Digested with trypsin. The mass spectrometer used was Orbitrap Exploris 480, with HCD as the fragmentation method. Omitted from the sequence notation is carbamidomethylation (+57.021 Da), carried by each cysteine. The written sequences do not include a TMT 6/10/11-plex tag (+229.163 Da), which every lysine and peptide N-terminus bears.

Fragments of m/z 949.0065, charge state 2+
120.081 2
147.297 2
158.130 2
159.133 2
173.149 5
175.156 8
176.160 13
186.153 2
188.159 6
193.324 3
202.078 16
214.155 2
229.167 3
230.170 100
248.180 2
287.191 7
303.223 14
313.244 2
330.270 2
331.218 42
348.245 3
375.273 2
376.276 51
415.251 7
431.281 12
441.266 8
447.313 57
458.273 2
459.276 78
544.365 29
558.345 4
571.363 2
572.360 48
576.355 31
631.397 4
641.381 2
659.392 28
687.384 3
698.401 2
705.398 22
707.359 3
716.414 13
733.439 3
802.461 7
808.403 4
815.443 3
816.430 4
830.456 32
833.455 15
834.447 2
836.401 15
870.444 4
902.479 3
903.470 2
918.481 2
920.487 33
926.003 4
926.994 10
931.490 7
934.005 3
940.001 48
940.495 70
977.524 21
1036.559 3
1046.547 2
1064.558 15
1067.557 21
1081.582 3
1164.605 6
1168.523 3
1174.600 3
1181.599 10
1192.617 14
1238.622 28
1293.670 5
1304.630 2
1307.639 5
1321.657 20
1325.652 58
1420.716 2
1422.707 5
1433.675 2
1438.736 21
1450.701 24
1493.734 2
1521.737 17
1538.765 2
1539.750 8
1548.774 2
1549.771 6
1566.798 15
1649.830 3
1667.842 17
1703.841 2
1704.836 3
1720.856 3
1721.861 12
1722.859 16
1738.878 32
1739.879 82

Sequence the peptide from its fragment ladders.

Converting the precursor at m/z 949.0065 (2+) to neutral mass gives 1895.998 Da.

From a start of water plus a proton (19.018), the y ions read from the C-terminal end:
y1 376.276: +357.258 = K(+229.16)
y2 447.313: +71.037 = A
y3 576.355: +129.042 = E
y4 705.398: +129.043 = E
y5 833.455: +128.057 = Q
y6 920.487: +87.032 = S
y7 1067.557: +147.070 = F
y8 1181.599: +114.042 = N
y9 1238.622: +57.023 = G
y10 1325.652: +87.030 = S
y11 1438.736: +113.084 = L/I
y12 1566.798: +128.062 = Q
Subtracting the last y ion from MH+: 330.21 = T with the terminal +229.16

b series, read from the N-terminus, beginning at a proton (1.007):
b1 331.218: +330.211 = T with the terminal +229.16
b2 459.276: +128.058 = Q
b3 572.360: +113.084 = L/I
b4 659.392: +87.032 = S
b5 716.414: +57.022 = G
b6 830.456: +114.042 = N
b7 977.524: +147.068 = F
b8 1064.558: +87.034 = S
b9 1192.617: +128.059 = Q
b10 1321.657: +129.040 = E
b11 1450.701: +129.044 = E
b12 1521.737: +71.036 = A
What is left from the last b ion to MH+ less water: 357.26 = K(+229.16)

The peptide comes out as TQISGNFSQEEAK, calculated mass 1895.999 Da. These steps cannot tell L from I.

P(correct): 99%
Fragment assignments: 376.276 (y1), 447.313 (y2), 576.355 (y3), 705.398 (y4), 833.455 (y5), 920.487 (y6), 1067.557 (y7), 1181.599 (y8), 1238.622 (y9), 1325.652 (y10), 1438.736 (y11), 1566.798 (y12), 331.218 (b1), 459.276 (b2), 572.360 (b3), 659.392 (b4), 716.414 (b5), 830.456 (b6), 977.524 (b7), 1064.558 (b8), 1192.617 (b9), 1321.657 (b10), 1450.701 (b11), 1521.737 (b12), 558.345 (y3-H2O), 687.384 (y4-H2O), 815.443 (y5-H2O), 816.430 (y5-NH3), 902.479 (y6-H2O), 903.470 (y6-NH3), 1307.639 (y10-H2O), 1420.716 (y11-H2O), 1548.774 (y12-H2O), 1549.771 (y12-NH3), 441.266 (b2-H2O), 641.381 (b4-H2O), 698.401 (b5-H2O), 1046.547 (b8-H2O), 1174.600 (b9-H2O), 1304.630 (b10-NH3), 1433.675 (b11-NH3), 303.223 (a1), 431.281 (a2), 544.365 (a3), 631.397 (a4), 802.461 (a6), 1036.559 (a8), 1293.670 (a10), 1422.707 (a11), 1493.734 (a12), 940.001 (parent-H2O 2+), 940.495 (parent-NH3 2+), 120.081 (imm(F)), 230.170 (cleaved tag)